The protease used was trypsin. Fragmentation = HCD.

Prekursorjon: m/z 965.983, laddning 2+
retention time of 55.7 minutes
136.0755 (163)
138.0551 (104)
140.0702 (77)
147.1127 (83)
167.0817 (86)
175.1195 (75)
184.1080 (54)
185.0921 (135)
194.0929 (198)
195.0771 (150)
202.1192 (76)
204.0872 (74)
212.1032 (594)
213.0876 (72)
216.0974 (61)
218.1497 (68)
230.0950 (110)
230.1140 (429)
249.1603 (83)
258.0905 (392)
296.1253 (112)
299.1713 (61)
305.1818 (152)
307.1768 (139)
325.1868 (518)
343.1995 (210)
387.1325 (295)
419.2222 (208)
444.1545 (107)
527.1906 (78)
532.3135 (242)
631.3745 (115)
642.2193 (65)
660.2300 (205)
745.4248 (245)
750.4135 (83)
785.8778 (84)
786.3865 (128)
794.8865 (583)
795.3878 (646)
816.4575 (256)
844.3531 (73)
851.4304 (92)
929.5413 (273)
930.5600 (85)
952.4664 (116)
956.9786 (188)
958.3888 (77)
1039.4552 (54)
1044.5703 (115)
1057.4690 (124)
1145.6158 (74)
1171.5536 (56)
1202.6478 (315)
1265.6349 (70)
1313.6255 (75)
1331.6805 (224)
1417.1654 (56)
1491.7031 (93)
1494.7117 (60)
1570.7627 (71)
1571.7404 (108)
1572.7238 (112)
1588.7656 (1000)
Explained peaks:
y1 147.1127
y2 218.1497
y3 305.1818
y4 419.2222
y5 532.3135
y6 631.3745
y7 745.4248
y8 816.4575
y9 929.5413
y10 1044.5703
y11 1145.6158
y12 1202.6478
y13 1331.6805
y14 1491.7031
y15 1588.7656
y15^2 794.8865
y16^2 851.4304
b2 230.1140
b3 343.1995
y15-H2O 1570.7627
y15-NH3 1571.7404
y15-H2O^2 785.8778
b2-H2O 212.1032
b2-NH3 213.0876
b3-H2O 325.1868
b14-H2O 1494.7117
a2 202.1192
precursor-H2O^2 956.9786
internal-PC[Carbamidomethyl]-CO 230.0950
internal-PC[Carbamidomethyl] 258.0905
internal-LAN 299.1713
internal-PC[Carbamidomethyl]E 387.1325
internal-PC[Carbamidomethyl]EG 444.1545
internal-PC[Carbamidomethyl]EGTD 660.2300
y15-H2O^2 isotope 786.3865
y15^2 isotope 795.3878
Best match: QTIPC[Carbamidomethyl]EGTDLANVLNSAK [very high, 99%]
Mods: carbamidomethylation on C5
Elemental formula: C80H135N23O30S
Cleavages seen: 16 of 17
Observed mass: 1929.951 Da
Residues whose order the peaks leave open: Q1-T2